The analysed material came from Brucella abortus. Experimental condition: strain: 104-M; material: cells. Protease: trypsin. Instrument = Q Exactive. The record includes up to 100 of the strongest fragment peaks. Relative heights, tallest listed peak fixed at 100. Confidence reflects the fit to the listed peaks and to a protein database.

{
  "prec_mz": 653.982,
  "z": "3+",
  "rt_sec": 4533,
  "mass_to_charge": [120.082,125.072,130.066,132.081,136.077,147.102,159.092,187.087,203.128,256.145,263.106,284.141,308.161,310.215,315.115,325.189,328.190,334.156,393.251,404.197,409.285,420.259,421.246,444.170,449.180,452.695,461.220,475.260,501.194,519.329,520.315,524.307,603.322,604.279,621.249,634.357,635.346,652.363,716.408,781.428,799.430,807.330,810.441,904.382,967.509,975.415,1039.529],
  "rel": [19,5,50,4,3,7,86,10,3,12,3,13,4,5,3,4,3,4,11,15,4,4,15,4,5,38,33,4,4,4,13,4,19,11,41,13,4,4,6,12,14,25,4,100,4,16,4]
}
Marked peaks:
904.38	y7
159.09	immonium W
621.25	y5
452.70	y7²⁺
461.22	y4
807.33	y6
120.08	immonium F
975.42	y8
404.20	y3
421.25	b4-NH3
799.43	b7
520.32	b5-NH3
634.36	b6-H2O
284.14	internal-PW
781.43	b7-H2O
256.15	internal-PW-CO
310.22	internal-PVL
449.18	internal-DFW
967.51	b8-H2O
635.35	b6-NH3
501.19	internal-PWC(+57.02)G
524.31	internal-PVLVD
475.26	internal-LVDF
652.36	b6
420.26	b4-H2O
325.19	b3
334.16	internal-FW
444.17	internal-PWC(+57.02)
1039.53	b9-NH3
519.33	b5-H2O
308.16	b3-NH3
315.12	internal-C(+57.02)GP
Top hit: QPVLVDFWAPWC(+57.02)GPC(+57.02)K
How sure: 99%
Alternatives: nothing close
Mods: carbamidomethylation on C12 and carbamidomethylation on C15; Chemical formula: C92H130N22O22S2; Theoretical neutral mass: 1958.9171 Da; Share of listed intensity explained: 79%; Cleavages seen: 9 of 15; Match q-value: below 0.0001; Protein's organism: Brucella abortus; Observed mass: 1958.924 Da